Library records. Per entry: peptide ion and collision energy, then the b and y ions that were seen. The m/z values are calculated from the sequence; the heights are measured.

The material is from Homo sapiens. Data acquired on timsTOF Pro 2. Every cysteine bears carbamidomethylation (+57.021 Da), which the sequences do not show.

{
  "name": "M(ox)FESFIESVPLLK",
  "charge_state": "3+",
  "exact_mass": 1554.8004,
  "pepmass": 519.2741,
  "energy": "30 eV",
  "peaks": [
  {"x": 295.111, "abundance": 36, "ion": "b2+"},
  {"x": 373.281, "abundance": 72, "ion": "y3+"},
  {"x": 424.154, "abundance": 57, "ion": "b3+"},
  {"x": 470.334, "abundance": 66, "ion": "y4+"},
  {"x": 511.186, "abundance": 44, "ion": "b4+"},
  {"x": 569.402, "abundance": 100, "ion": "y5+"},
  {"x": 656.434, "abundance": 36, "ion": "y6+"},
  {"x": 658.254, "abundance": 67, "ion": "b5+"},
  {"x": 771.338, "abundance": 37, "ion": "b6+"},
  {"x": 785.477, "abundance": 80, "ion": "y7+"},
  {"x": 898.561, "abundance": 35, "ion": "y8+"}
]
}

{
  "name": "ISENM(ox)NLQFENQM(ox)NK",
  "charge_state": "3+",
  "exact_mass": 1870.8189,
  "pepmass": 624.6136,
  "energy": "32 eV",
  "peaks": [
  {"x": 444.209, "abundance": 67, "ion": "b4+"},
  {"x": 463.705, "abundance": 100, "ion": "y7++"},
  {"x": 536.250, "abundance": 41, "ion": "y4+"},
  {"x": 650.293, "abundance": 58, "ion": "y5+"},
  {"x": 705.287, "abundance": 21, "ion": "b6+"},
  {"x": 779.335, "abundance": 23, "ion": "y6+"},
  {"x": 926.404, "abundance": 26, "ion": "y7+"},
  {"x": 1054.462, "abundance": 20, "ion": "y8+"}
]
}

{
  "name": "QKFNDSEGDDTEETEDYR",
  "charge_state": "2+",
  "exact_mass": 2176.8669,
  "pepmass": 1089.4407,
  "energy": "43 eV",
  "peaks": [
  {"x": 404.229, "abundance": 100, "ion": "b3+"},
  {"x": 633.299, "abundance": 53, "ion": "b5+"},
  {"x": 1042.432, "abundance": 38, "ion": "y8+"},
  {"x": 1272.486, "abundance": 42, "ion": "y10+"},
  {"x": 1545.582, "abundance": 34, "ion": "y13+"}
]
}

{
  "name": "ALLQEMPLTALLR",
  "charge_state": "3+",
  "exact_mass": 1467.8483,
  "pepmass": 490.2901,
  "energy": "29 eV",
  "peaks": [
  {"x": 392.258, "abundance": 100, "ion": "y7++"},
  {"x": 401.287, "abundance": 63, "ion": "y3+"},
  {"x": 472.324, "abundance": 38, "ion": "y4+"},
  {"x": 555.314, "abundance": 34, "ion": "b5+"},
  {"x": 573.372, "abundance": 54, "ion": "y5+"},
  {"x": 686.354, "abundance": 59, "ion": "b6+"},
  {"x": 686.456, "abundance": 46, "ion": "y6+"},
  {"x": 783.509, "abundance": 84, "ion": "y7+"}
]
}

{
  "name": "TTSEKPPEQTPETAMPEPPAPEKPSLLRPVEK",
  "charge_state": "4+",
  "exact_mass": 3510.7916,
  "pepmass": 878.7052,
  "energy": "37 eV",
  "peaks": [
  {"x": 547.272, "abundance": 99, "ion": "b5+"},
  {"x": 663.315, "abundance": 65, "ion": "b12++"},
  {"x": 749.357, "abundance": 76, "ion": "b14++"},
  {"x": 814.877, "abundance": 100, "ion": "b15++"},
  {"x": 829.485, "abundance": 85, "ion": "y15++"},
  {"x": 942.533, "abundance": 92, "ion": "y17++"},
  {"x": 1043.572, "abundance": 66, "ion": "y19++"},
  {"x": 1094.096, "abundance": 81, "ion": "y20++"},
  {"x": 1099.527, "abundance": 72, "ion": "b10+"},
  {"x": 1207.143, "abundance": 74, "ion": "y22++"}
]
}

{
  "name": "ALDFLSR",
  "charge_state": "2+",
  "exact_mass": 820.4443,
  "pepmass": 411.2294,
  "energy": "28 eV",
  "peaks": [
  {"x": 262.151, "abundance": 37, "ion": "y2+"},
  {"x": 375.235, "abundance": 18, "ion": "y3+"},
  {"x": 522.303, "abundance": 100, "ion": "y4+"},
  {"x": 637.330, "abundance": 64, "ion": "y5+"},
  {"x": 750.414, "abundance": 42, "ion": "y6+"}
]
}

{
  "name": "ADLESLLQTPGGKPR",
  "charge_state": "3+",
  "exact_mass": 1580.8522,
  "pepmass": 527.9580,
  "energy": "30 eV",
  "peaks": [
  {"x": 272.172, "abundance": 31, "ion": "y2+"},
  {"x": 300.155, "abundance": 28, "ion": "b3+"},
  {"x": 306.185, "abundance": 33, "ion": "y6++"},
  {"x": 356.709, "abundance": 28, "ion": "y7++"},
  {"x": 420.738, "abundance": 6, "ion": "y8++"},
  {"x": 429.198, "abundance": 44, "ion": "b4+"},
  {"x": 457.288, "abundance": 47, "ion": "y4+"},
  {"x": 477.280, "abundance": 45, "ion": "y9++"},
  {"x": 514.310, "abundance": 31, "ion": "y5+"},
  {"x": 533.822, "abundance": 33, "ion": "y10++"},
  {"x": 577.338, "abundance": 30, "ion": "y11++"},
  {"x": 611.362, "abundance": 100, "ion": "y6+"},
  {"x": 629.314, "abundance": 30, "ion": "b6+"},
  {"x": 641.859, "abundance": 43, "ion": "y12++"},
  {"x": 698.401, "abundance": 43, "ion": "y13++"},
  {"x": 712.410, "abundance": 56, "ion": "y7+"},
  {"x": 742.398, "abundance": 27, "ion": "b7+"},
  {"x": 755.915, "abundance": 43, "ion": "y14++"},
  {"x": 840.469, "abundance": 75, "ion": "y8+"},
  {"x": 953.553, "abundance": 27, "ion": "y9+"},
  {"x": 1153.669, "abundance": 22, "ion": "y11+"}
]
}